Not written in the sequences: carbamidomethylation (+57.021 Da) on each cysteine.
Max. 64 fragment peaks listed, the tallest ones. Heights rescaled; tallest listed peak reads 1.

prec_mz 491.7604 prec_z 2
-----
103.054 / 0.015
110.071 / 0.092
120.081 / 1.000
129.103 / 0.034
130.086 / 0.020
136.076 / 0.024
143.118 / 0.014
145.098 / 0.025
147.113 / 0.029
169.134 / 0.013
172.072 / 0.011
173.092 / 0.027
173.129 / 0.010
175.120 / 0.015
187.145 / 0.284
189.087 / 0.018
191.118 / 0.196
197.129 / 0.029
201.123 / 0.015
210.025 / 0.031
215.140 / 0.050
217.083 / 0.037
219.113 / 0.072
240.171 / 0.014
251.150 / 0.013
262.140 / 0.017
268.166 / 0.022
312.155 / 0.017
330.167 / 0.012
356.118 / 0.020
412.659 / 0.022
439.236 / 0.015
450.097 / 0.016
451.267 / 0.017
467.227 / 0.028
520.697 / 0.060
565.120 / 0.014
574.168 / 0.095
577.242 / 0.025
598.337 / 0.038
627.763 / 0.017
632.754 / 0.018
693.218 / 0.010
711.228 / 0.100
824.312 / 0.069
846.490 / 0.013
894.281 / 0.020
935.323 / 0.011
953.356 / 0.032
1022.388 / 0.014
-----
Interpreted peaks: Imm-F (120.081), Imm-Y (136.076), b2 (172.072), y1 (175.120), y3 (451.267), y4 (598.337)
Top hit: GNNVFYIR
Estimated probability: 0.95
Theoretical neutral mass: 981.5032 Da
Matched intensity: 39%
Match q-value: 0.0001
Order not shown by the fragments: G1-N2, N3-V4, Y6-I7

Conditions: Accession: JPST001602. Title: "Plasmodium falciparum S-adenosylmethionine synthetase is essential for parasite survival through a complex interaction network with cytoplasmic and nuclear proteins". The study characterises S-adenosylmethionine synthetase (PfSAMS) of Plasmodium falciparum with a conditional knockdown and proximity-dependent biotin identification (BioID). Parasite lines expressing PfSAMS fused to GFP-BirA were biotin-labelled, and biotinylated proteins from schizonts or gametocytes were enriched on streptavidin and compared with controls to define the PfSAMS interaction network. Conditions of this sample: organism: Plasmodium falciparum; strain: NF54; extract: streptavidin pull-down of biotinylated proteins; method: nanoLC-MS/MS Orbitrap Exploris 480 DDA positive mode. Peptides were produced with trypsin as the protease. Fragmentation method: HCD.